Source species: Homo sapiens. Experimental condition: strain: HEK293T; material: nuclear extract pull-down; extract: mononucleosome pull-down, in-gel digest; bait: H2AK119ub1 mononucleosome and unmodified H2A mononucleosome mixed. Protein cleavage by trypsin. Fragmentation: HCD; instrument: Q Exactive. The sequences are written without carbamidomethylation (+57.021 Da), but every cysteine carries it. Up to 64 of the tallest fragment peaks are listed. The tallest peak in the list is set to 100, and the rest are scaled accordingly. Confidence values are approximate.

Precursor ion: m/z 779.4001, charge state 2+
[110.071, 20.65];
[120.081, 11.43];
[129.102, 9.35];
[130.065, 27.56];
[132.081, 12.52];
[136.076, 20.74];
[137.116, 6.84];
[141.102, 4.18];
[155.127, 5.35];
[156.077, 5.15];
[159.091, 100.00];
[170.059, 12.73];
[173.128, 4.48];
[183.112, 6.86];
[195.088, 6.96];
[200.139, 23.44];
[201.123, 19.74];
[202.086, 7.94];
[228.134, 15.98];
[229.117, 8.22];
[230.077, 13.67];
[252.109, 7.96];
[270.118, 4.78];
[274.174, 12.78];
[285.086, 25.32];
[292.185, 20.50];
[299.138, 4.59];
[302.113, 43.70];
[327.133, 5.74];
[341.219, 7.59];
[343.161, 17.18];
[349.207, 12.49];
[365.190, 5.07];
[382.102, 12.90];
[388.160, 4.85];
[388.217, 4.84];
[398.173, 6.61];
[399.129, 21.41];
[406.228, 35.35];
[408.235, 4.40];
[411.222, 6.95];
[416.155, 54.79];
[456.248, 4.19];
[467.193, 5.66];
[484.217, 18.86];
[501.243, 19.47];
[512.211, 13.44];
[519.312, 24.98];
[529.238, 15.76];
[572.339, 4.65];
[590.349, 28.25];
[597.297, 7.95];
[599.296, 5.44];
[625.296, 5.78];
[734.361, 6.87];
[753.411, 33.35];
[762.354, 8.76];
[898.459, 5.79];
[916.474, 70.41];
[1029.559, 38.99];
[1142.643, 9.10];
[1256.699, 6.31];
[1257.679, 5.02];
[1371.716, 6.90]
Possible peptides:
* WDNLIYYALGGHK[Label:13C(6)15N(2)] (prob. 99%)
Mods: a heavy SILAC label on K13; Calculated mass: 1556.7867 Da; Intensity explained: 74%; Cleavages seen: 12 of 12; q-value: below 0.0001; Source protein: Periodic tryptophan protein 2 homolog (PWP2, Q15269); Precursor neutral mass: 1556.786 Da
Peak annotations:
- 110.071: imm H
- 136.076: imm Y
- 137.116: y1-H2O
- 155.127: y1
- 159.091: imm W
- 195.088: internal-GH
- 200.139: internal-NL-CO
- 228.134: internal-NL
- 230.077: internal-DN
- 252.109: internal-GGH
- 274.174: y2-H2O
- 292.185: y2
- 299.138: internal-YY-CO
- 302.113: b2
- 327.133: internal-YY
- 341.219: internal-NLI
- 343.161: internal-DNL
- 349.207: y3
- 365.190: internal-LGGH
- 388.160: a3
- 388.217: y4-H2O
- 398.173: internal-YYA
- 399.129: b3-NH3
- 406.228: y4
- 416.155: b3
- 456.248: internal-DNLI
- 501.243: a4
- 512.211: b4-NH3
- 519.312: y5
- 529.238: b4
- 590.349: y6
- 625.296: b5-NH3
- 753.411: y7
- 916.474: y8
- 1029.559: y9
- 1142.643: y10
- 1371.716: y12